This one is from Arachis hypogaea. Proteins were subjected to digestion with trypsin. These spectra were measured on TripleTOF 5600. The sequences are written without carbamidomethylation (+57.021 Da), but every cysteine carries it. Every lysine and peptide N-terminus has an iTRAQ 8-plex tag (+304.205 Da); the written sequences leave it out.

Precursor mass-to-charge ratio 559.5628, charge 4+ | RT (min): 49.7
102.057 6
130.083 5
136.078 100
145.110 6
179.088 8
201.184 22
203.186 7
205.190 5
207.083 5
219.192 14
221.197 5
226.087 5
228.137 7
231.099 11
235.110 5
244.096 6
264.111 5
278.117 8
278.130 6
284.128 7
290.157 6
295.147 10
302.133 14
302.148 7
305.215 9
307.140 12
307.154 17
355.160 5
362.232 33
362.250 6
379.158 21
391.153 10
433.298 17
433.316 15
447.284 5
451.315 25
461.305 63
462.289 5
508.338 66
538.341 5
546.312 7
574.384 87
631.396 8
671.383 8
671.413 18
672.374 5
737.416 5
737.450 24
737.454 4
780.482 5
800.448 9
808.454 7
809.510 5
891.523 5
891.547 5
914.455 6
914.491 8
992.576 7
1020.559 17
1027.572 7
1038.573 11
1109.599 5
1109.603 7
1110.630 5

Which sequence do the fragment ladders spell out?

Precursor (4+) at m/z 559.5628: neutral mass 2234.222 Da.

y series, C-terminal residue first, counted from water plus a proton (19.018):
y1 451.315: +432.297 = K(+304.21)
y2 508.338: +57.023 = G
y3 671.413: +163.075 = Y
y4 800.448: +129.035 = E
y5 914.491: +114.043 = N
y6 1027.572: +113.081 = L/I
Delta mass, final y ion to intact peptide (MH+): 1207.66 = a gap, not read here

Starting from a proton (1.007), the b series reads from the N-terminus:
b1 362.232: +361.225 = G with the terminal +304.21
b2 461.305: +99.073 = V
b3 574.384: +113.079 = L/I
b4 737.450: +163.066 = Y
b? 1038.573: +301.123 = possibly D + W
b? 1109.603: +71.030 = A

b 1109.603 plus y 1027.572 differs from the neutral mass plus two protons by 99.06 = V

What the steps support is GVLY[gap 301.123]AVLNEYGK; they leave the rest open. I and L are not distinguished.

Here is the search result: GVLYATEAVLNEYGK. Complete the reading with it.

301.123 Da is ATE, whose residues add up to 301.127.
Total: 2234.241 Da calculated, 2234.222 Da from the precursor.

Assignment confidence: firm, 99%
Annotation:
451.315 → y1
508.338 → y2
671.413 → y3
800.448 → y4
914.491 → y5
1027.572 → y6
362.232 → b1
461.305 → b2
574.384 → b3
737.450 → b4
1038.573 → b7
1109.603 → b8
891.523 → b6-H2O
1020.559 → b7-H2O
433.316 → a2
231.099 → internal TE
302.133 → internal ATE
136.078 → immonium Y